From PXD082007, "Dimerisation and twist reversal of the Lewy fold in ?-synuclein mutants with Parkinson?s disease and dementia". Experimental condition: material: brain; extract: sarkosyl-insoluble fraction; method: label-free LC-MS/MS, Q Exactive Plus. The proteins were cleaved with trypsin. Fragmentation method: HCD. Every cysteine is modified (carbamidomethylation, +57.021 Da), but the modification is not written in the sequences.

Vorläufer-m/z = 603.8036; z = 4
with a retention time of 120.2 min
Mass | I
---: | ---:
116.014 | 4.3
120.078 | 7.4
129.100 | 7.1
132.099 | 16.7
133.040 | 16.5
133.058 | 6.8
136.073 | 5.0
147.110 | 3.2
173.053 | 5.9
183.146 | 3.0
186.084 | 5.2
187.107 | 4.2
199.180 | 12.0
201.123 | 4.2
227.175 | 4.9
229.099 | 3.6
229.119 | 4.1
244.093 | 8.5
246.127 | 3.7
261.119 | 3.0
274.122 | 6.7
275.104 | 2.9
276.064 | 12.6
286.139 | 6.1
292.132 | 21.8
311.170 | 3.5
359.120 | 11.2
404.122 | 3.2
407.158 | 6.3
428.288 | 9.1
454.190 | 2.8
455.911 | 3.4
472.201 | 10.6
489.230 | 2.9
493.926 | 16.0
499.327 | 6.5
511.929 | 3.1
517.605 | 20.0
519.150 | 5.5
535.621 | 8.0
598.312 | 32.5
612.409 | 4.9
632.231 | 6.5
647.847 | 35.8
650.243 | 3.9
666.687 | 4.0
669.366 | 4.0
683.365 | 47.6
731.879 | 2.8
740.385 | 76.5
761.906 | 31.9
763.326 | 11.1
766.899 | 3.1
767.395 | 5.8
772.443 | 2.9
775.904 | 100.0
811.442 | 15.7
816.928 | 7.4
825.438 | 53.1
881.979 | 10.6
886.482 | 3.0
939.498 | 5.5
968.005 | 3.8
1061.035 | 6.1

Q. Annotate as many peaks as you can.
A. 201.123 int(LD-CO); 229.119 int(LD); 244.093 int(DGA); 274.122 y2-H2O; 276.064 int(DC); 286.139 int(DVA); 292.132 y2; 359.120 int(DGAD); 404.122 int(GADC); 407.158 y3; 455.911 b13^3; 493.926 b14^3; 517.605 b15^3; 598.312 b11^2; 632.231 y6-H2O; 647.847 b12^2; 650.243 y6; 683.365 b13^2; 731.879 b14-NH3^2; 740.385 b14^2; 763.326 y7; 766.899 b15-H2O^2; 767.395 b15-NH3^2; 775.904 b15^2; 816.928 b16-NH3^2; 825.438 b16^2; 881.979 b17^2; 939.498 b18^2; 968.005 b19^2; 1061.035 b21^2

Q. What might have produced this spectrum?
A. KPRPTRAEGSDVANAVLDGADCI (confidence 0.99)

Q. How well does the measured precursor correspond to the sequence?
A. The error is -0.4 ppm, given a calculated m/z of 603.8039.

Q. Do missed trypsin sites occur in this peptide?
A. Uncut after R6; total 1.

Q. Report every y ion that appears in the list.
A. y2, y3, y6 and y7.